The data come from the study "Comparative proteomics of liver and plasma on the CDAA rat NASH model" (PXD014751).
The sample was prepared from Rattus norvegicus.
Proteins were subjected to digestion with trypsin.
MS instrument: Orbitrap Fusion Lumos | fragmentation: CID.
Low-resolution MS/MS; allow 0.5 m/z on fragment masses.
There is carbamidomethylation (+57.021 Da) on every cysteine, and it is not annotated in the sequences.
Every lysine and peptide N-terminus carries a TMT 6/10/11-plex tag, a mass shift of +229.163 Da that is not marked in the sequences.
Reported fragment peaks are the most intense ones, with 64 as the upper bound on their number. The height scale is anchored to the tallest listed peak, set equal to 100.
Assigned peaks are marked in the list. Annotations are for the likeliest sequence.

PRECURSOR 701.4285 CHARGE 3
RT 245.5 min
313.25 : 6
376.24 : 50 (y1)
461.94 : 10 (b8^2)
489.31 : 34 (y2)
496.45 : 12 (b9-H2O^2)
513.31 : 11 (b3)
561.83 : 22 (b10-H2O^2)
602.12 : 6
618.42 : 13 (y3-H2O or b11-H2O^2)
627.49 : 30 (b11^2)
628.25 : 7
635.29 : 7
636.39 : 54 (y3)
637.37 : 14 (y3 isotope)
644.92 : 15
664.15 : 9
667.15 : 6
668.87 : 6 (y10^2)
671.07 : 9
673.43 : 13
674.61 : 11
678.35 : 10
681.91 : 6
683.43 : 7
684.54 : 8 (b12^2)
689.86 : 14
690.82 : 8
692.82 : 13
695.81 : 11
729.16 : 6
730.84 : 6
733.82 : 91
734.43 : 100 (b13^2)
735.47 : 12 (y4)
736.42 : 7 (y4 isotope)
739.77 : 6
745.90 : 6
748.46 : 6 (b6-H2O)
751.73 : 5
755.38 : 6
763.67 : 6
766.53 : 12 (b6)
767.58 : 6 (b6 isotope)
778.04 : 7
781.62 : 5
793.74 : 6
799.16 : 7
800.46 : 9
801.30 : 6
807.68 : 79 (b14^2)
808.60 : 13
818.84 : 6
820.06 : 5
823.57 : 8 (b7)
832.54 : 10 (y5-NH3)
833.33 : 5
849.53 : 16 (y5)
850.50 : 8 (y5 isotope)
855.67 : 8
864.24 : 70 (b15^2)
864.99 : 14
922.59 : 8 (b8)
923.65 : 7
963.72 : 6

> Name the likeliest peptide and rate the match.
VALPGVGVSMLNVFLK
How sure: 99%

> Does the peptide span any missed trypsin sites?
Zero missed sites.